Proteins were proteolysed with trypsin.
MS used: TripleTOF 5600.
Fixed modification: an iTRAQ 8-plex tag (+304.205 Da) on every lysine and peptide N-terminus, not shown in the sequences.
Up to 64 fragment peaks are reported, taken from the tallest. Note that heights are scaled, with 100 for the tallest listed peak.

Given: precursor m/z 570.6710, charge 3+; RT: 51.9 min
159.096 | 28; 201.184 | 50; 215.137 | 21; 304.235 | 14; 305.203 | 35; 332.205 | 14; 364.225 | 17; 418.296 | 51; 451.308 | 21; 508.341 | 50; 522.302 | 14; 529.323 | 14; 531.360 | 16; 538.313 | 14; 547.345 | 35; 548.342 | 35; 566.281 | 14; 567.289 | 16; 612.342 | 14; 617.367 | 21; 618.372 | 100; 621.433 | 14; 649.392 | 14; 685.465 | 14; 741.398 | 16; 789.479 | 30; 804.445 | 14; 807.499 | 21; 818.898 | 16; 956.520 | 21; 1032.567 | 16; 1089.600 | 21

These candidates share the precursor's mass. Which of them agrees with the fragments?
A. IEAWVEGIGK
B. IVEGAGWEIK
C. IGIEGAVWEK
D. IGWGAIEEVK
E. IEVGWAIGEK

(A)

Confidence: firm, 99%
What each peak is: 418.296 b1, 451.308 y1, 508.341 y2, 529.323 b2-H2O, 538.313 y7-NH3^2, 547.345 b2, 618.372 b3, 621.433 y3, 789.479 y5-H2O, 804.445 b4, 807.499 y5, 1032.567 b6, 1089.600 b7